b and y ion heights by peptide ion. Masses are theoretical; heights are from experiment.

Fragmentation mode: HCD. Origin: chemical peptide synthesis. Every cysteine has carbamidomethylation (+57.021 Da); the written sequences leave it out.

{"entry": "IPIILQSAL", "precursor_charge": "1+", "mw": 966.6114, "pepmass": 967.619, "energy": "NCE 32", "mz": [211.144, 324.228, 418.230, 437.312, 550.396, 678.455, 765.487], "intensity": [390, 1000, 80, 910, 250, 170, 90], "assignment": ["b2", "b3", "y4", "b4", "b5", "b6", "b7"]}

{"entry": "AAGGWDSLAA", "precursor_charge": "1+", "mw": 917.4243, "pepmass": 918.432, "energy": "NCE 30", "mz": [143.081, 200.103, 257.124, 443.204, 558.231, 645.263, 758.347, 829.384], "intensity": [90, 140, 470, 790, 1000, 940, 800, 450], "assignment": ["b2", "b3", "b4", "b5", "b6", "b7", "b8", "b9"]}

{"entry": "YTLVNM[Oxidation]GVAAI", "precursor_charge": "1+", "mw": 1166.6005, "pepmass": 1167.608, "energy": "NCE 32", "mz": [265.118, 274.176, 378.202, 477.271, 577.301, 591.314, 691.344, 738.349, 795.371, 894.439, 965.476, 1036.513], "intensity": [1000, 394, 970, 515, 242, 424, 545, 606, 758, 788, 333, 515], "assignment": ["b2", "y3", "b3", "b4", "y6", "b5", "y7", "b6", "b7", "b8", "b9", "b10"]}

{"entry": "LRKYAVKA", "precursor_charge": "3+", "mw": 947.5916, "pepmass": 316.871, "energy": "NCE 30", "mz": [199.647, 218.150, 270.192, 281.179, 316.698, 317.218, 366.232, 388.255, 398.287, 418.261, 430.279, 551.319, 561.351, 632.388, 731.456], "intensity": [30, 1000, 350, 280, 160, 310, 100, 310, 680, 60, 50, 40, 120, 440, 150], "assignment": ["b3^2", "y2", "b2", "b4^2", "b5^2", "y3", "b6^2", "y4", "b3", "y7^2", "b7^2", "y5", "b4", "b5", "b6"]}

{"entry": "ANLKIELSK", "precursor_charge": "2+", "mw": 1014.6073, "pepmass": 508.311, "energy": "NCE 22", "mz": [147.113, 186.087, 234.145, 299.171, 347.229, 359.229, 415.771, 427.266, 435.258, 472.792, 476.271, 540.350, 589.356, 669.393, 717.451, 782.477, 830.535, 869.509], "intensity": [430, 1000, 430, 420, 420, 50, 660, 70, 40, 640, 270, 180, 900, 340, 790, 330, 540, 320], "assignment": ["y1", "b2", "y2", "b3", "y3", "y6^2", "y7^2", "b4", "b8^2", "y8^2", "y4", "b5", "y5", "b6", "y6", "b7", "y7", "b8"]}

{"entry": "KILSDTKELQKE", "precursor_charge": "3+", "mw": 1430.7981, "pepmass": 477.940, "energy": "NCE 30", "mz": [148.060, 242.186, 276.155, 355.270, 387.721, 404.214, 438.245, 458.261, 514.803, 517.298, 539.275, 557.329, 595.817, 642.880, 646.341, 652.359, 658.377, 774.436, 786.472, 990.510, 1077.542, 1156.657], "intensity": [481, 130, 370, 56, 93, 56, 1000, 56, 56, 167, 241, 426, 815, 56, 389, 426, 74, 56, 74, 37, 148, 37], "assignment": ["y1", "b2", "y2", "b3", "y6^2", "y3", "y7^2", "b8^2", "b9^2", "y4", "y9^2", "b5", "y10^2", "b11^2", "y5", "y11^2", "b6", "y6", "b7", "y8", "y9", "b10"]}

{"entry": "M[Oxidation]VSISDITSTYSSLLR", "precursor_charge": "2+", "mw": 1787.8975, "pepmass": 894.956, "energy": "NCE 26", "mz": [175.119, 247.111, 288.203, 334.143, 401.287, 447.227, 488.319, 534.259, 575.351, 649.286, 738.414, 762.370, 771.904, 839.462, 926.494, 1027.542, 1140.626, 1255.653, 1342.685, 1455.769, 1542.801], "intensity": [96, 650, 48, 361, 36, 72, 72, 108, 133, 205, 193, 96, 12, 181, 446, 1000, 313, 361, 952, 205, 349], "assignment": ["y1", "b2", "y2", "b3", "y3", "b4", "y4", "b5", "y5", "b6", "y6", "b7", "y14^2", "y7", "y8", "y9", "y10", "y11", "y12", "y13", "y14"]}